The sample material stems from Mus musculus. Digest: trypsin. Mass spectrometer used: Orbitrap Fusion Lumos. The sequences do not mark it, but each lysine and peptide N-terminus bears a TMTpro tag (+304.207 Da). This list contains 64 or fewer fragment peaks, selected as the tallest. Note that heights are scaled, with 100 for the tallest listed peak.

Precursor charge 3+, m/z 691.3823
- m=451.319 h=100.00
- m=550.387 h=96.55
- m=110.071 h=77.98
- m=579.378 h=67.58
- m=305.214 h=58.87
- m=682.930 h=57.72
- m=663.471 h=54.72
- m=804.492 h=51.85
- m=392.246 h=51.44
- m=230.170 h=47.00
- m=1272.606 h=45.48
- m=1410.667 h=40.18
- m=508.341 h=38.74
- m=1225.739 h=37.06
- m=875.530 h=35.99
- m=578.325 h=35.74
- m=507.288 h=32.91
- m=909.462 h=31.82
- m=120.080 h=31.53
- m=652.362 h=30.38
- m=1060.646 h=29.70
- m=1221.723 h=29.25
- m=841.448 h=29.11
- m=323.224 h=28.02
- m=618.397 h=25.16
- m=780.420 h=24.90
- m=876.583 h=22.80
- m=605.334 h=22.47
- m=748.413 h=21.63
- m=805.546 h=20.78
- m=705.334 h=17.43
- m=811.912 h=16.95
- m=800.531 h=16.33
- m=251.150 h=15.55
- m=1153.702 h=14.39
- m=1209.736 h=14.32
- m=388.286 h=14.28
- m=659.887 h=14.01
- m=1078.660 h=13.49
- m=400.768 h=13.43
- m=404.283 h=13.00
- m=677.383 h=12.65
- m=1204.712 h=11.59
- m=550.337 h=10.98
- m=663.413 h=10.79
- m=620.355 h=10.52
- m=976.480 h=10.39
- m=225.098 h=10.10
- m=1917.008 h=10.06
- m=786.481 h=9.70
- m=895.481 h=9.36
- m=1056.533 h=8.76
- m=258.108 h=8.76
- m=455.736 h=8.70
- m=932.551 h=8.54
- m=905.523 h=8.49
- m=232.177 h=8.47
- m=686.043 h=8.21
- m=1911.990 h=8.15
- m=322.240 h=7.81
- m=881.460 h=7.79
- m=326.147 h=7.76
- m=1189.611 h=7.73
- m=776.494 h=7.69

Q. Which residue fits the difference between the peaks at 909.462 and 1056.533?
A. The residue mass of phenylalanine (F) is 147.068, which matches the gap of 147.071.

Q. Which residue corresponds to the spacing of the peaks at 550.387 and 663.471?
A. The observed gap, 113.084, agrees with the residue mass of leucine or isoleucine (L/I), 113.084.

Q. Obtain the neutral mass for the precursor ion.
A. Computed: 2071.125 Da. Method: (m/z − 1.00728) × 3.

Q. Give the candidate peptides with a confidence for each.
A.
  SPYQEFTDHLVK (confident, 99%)

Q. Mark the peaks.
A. y1 451.32, y2 550.39, y3 663.47, y4 800.53, y4²⁺ 400.77, b1 392.25, b3 652.36, b4 780.42, b5 909.46, b6 1056.53, b8 1272.61, b9²⁺ 705.33, imm. H 110.07, imm. F 120.08, tag ion 305.21

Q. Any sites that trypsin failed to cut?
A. No missed cleavages.

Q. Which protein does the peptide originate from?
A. Small ribosomal subunit protein uS5 (Rps2, P25444), residues 264 to 275.

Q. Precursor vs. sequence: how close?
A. Expected m/z 691.3818; deviation +0.7 ppm.